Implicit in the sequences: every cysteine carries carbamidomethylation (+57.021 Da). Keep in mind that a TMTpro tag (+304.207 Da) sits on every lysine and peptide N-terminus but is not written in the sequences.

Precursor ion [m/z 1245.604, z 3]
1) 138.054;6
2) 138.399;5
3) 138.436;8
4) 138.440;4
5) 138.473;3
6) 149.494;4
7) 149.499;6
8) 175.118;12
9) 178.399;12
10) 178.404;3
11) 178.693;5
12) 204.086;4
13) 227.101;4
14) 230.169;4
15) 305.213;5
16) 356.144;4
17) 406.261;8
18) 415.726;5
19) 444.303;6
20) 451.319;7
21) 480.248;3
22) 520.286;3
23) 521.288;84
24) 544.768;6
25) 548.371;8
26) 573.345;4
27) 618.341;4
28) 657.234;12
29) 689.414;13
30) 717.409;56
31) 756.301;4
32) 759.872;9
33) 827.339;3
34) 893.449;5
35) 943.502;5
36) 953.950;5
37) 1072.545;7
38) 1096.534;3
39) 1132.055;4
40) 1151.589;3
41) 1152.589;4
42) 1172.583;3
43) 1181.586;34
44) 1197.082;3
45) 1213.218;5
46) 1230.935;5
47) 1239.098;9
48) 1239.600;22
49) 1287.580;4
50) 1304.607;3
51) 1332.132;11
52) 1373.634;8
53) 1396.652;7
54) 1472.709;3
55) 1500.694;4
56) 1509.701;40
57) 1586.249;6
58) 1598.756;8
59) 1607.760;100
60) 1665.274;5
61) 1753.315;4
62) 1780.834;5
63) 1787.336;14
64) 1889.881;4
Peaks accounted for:
ion	m/z
y1 +R	175.118
y3 +LR	444.303
y4 +E	573.345
y6^2 +QE	415.726
y7^2 +E	480.248
y8^2 +E	544.768
y10 +SE	1304.607
y12^2 +TL	759.872
y16^2	953.950
y19^2 +ATI	1096.534
y20^2 +A	1132.055
y21^2 +V	1181.586
y22^2 +D	1239.098
y24^2 +GE	1332.132
y25^2 +E	1396.652
y27^2 +PE	1509.701
y29^2 +PV	1607.760
y30^2 +D	1665.274
b1 +T	406.261
b2 +D	521.288
b3 +P	618.341
b4 +V	717.409
b6 +PE	943.502
b7 +E	1072.545
b10 +GED	1373.634
b11 +V	1472.709
b30^2	1780.834
y10-NH3	1287.580
y16-NH3	1889.881
y21-H2O^2	1172.583
y27-H2O^2	1500.694
y29-H2O^2	1598.756
a4	689.414
p-H2O^3	1239.600
internal PE	227.101
internal PEE	356.144
internal PEEGED	657.234
tag ion	305.213
Candidate: TDPVPEEGEDVAATISATETLSEEEQEELRR
Estimated probability: 99%
Mods: only the fixed ones | Monoisotopic mass: 3733.7979 Da | Intensity explained: 79% | Bond coverage: 19 of 30 | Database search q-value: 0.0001 | Protein match: Tumor protein D52 (TPD52, P55327) | Species: Homo sapiens | Neutral mass: 3733.790 Da | Order taken from the database: P5-E6, G8-E9, A13-I15, S16-E19, T20-L21, S22-E23, Q26-E27, L29-R30

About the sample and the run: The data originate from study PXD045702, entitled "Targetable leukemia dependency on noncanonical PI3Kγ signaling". This sample is of Homo sapiens origin. The sample: extract: phosphopeptide enrichment (Fe-NTA). The proteins were cleaved with trypsin. Tandem mass spectra were obtained on Orbitrap Fusion Lumos by means of HCD fragmentation.